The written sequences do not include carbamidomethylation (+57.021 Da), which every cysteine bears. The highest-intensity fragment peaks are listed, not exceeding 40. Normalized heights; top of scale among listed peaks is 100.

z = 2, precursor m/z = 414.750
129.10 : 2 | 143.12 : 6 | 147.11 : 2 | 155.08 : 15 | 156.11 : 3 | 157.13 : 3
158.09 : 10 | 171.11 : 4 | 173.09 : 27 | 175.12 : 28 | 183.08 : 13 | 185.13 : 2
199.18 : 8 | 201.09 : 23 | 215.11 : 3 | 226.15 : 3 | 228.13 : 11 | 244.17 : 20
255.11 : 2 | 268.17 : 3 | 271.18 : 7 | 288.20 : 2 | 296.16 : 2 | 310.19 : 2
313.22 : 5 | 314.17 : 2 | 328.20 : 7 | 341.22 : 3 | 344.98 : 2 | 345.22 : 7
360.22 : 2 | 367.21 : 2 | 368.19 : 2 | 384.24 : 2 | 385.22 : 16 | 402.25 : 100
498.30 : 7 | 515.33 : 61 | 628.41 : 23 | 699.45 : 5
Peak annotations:
ion	m/z
y(1)+	175.12
y(2)+	288.20
y(3)+	345.22
y(4)+	402.25
y(5)+	515.33
y(6)+	628.41
y(7)+	699.45
b(2)+	201.09
b(3)+	314.17
y(1)-NH3+	158.09
y(2)-NH3+	271.18
y(3)-NH3+	328.20
y(4)-H2O+	384.24
y(4)-NH3+	385.22
y(5)-NH3+	498.30
b(2)-H2O+	183.08
b(3)-H2O+	296.16
a(2)+	173.09
int. LG-CO	143.12
int. AL-CO	157.13
int. LG	171.11
int. AL	185.13
int. LGG	228.13
int. LLGG	341.22
Top hit: EALLGGLR, probability 99%
Modifications: none; Elemental formula: C36H65N11O11; Monoisotopic mass: 827.4865 Da; Explained intensity: 83%; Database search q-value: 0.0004

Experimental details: Digestion enzyme: trypsin. Measurements were performed with Orbitrap Fusion as the instrument.